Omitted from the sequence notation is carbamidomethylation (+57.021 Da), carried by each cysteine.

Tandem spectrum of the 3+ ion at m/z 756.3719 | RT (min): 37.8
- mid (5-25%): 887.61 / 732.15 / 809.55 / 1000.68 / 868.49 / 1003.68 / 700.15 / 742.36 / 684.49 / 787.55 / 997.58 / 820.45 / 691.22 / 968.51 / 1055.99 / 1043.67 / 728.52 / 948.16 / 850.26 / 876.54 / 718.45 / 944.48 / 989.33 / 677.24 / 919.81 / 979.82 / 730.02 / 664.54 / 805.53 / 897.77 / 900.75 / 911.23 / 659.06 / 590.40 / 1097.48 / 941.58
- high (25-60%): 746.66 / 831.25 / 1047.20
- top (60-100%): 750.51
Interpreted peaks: 590.40 -> y_5, 677.24 -> y_6 or b_6-NH3, 750.51 -> p-H2O(3+), 868.49 -> b_8, 887.61 -> y_17(2+), 1003.68 -> b_19(2+), 1047.20 -> b_20(2+), 1097.48 -> b_11
Candidate peptides:
1) YSSRLSSSTAGSSYRSQSLSR [strong, 90%]
PTMs: none
Chemical formula: C92H151N31O36
Theoretical neutral mass: 2266.0938 Da
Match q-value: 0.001
Protein: Alpha-internexin (INA, A0A6J0TDK1)
Location: 24-44
Protein's organism: Pogona vitticeps
Neutral mass: 2266.094 Da
Residues the ladder does not order: Y1-R4, L5-S8, T9-G11, S12-S16, Q17-L19

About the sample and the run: The material is from Pogona vitticeps. Proteolysis was carried out with trypsin. Data acquired on Orbitrap Fusion Lumos. The fragment scans are low resolution (about ±0.5 m/z).